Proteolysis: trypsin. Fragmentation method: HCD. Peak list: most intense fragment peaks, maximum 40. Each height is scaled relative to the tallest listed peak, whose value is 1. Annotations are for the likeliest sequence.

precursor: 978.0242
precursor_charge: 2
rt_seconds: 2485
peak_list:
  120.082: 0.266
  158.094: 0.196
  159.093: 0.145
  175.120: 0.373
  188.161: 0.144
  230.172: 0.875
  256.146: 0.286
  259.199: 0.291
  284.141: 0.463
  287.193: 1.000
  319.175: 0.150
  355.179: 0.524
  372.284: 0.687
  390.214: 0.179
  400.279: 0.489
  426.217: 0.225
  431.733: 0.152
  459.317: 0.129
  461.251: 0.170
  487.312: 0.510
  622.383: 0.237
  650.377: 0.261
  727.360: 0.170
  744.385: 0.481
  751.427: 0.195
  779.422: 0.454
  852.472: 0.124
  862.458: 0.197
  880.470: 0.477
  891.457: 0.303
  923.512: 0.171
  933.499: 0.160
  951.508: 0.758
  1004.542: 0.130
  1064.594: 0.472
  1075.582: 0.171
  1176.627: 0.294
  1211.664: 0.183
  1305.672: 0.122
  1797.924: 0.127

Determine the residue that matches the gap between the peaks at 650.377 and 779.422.
The gap comes to 129.045. The residue that fits is glutamate (E), residue mass 129.043.

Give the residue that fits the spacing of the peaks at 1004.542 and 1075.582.
Gap 71.040: alanine (A), residue mass 71.037.

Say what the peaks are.
y1 +R 175.120; y3 +SG 319.175; y4 +A 390.214; y5 +A 461.251; y7 +PW 744.385; y8 +F 891.457; y9 +I 1004.542; y10 +A 1075.582; y11 +T 1176.627; y12 +E 1305.672; b1 +(+229.16)-G 287.193; b2 +I 400.279; b3 +S 487.312; b4 +Y 650.377; b5 +E 779.422; b6 +T 880.470; b7 +A 951.508; b8 +I 1064.594; b9 +F 1211.664; y1-NH3 158.094; y7-NH3 727.360; b6-H2O 862.458; b7-H2O 933.499; a1 259.199; a2 372.284; a3 459.317; a4 622.383; a5 751.427; a6 852.472; a7 923.512; PW-CO internal 256.146; PW internal 284.141; PWA internal 355.179; PWAA internal 426.217; immonium F 120.082; immonium W 159.093; tag ion 230.172

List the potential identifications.
1) (+229.16)-GISYETAIFPWAASGR (prob. 99%)

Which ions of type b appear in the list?
b1, b2, b3, b4, b5, b6, b7, b8 and b9.

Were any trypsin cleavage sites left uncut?
Zero.

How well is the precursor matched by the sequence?
theoretical_mz=978.0149; error=+9.6 ppm.